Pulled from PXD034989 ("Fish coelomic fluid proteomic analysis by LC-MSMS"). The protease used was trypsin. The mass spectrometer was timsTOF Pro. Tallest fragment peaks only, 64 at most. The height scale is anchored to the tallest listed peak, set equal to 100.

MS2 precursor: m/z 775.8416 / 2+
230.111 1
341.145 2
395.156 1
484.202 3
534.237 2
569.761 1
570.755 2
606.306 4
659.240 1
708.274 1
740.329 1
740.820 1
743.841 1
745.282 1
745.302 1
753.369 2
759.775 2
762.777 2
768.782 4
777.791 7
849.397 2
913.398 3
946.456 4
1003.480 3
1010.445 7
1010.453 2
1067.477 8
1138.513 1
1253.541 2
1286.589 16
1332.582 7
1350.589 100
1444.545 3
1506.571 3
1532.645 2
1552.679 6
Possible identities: {"AEPDAGPC[+57.0215]FGM[+15.9949]VQR": "secure"}
Modified residues: carbamidomethylation on C8 and oxidation on M11 | Calculated mass: 1549.6653 Da | Error: +2.1 ppm | Intensity explained: 77% | Measured neutral mass: 1549.669 Da | Stretches of unproven order: G10-R14
Fragment matches: y12 1350.589, y12-CH4SO 1286.589, y9 1067.477, y12-H2O 1332.582, y5 606.306, y8-CH4SO 946.456, y9-CH4SO 1003.480, y7 913.398, b5 484.202, y11 1253.541, y9^2 534.237, y8 1010.453, y6 753.369, internal PDAG 341.145, y10 1138.513, prec-CH4SO^2 743.841, b4-H2O 395.156, y10^2 569.761, y13^2 740.329